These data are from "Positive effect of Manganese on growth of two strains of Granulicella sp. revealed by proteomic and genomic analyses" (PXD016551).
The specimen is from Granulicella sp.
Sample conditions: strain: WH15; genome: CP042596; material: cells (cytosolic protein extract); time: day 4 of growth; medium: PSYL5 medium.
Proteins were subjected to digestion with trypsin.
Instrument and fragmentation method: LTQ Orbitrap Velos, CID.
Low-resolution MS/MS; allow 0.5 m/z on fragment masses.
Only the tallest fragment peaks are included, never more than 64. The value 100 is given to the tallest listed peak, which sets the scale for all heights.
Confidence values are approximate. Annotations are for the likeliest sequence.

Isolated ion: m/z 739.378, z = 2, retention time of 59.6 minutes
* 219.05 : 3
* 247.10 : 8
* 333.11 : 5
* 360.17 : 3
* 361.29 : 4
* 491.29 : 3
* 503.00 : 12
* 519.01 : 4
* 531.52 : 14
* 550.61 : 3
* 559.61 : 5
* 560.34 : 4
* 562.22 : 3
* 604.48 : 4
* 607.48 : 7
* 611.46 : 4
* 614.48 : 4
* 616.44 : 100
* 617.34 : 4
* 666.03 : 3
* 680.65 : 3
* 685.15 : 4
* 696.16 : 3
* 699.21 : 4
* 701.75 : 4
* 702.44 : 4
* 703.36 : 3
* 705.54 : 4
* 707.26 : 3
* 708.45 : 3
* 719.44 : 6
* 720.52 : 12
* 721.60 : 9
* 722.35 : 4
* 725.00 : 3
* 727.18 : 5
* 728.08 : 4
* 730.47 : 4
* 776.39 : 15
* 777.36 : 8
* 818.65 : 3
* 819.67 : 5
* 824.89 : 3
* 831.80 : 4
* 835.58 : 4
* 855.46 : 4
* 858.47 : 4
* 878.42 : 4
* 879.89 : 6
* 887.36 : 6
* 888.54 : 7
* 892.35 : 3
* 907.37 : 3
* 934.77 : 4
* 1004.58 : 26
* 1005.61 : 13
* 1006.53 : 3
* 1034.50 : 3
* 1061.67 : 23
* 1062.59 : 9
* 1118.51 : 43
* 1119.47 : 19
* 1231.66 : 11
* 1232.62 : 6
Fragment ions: [(333.11, "y3 +TGR"), (604.48, "y6 +TGL"), (719.44, "y7 +D"), (776.39, "y8 +G"), (907.37, "y9 +M"), (1004.58, "y10 +P"), (1061.67, "y11 +G"), (531.52, "y11^2"), (1118.51, "y12 +G"), (1231.66, "y13 +I"), (616.44, "y13^2"), (247.10, "b2 +FV"), (219.05, "a2"), (503.00, "y10^2 or y5"), (777.36, "y8 isotope"), (1005.61, "y10 isotope"), (1062.59, "y11 isotope"), (1119.47, "y12 isotope"), (1232.62, "y13 isotope")]
ID: FVIGGPMGDTGLTGR
P(correct): 99%
PTMs: none
Elemental formula: C64H104N18O20S
Monoisotopic mass: 1476.7395 Da
Matched intensity: 63%
Cleavages seen: 9 of 14
Precursor neutral mass: 1476.741 Da
Order not fixed by the main ion series: F1-V2, T10-L12, T13-R15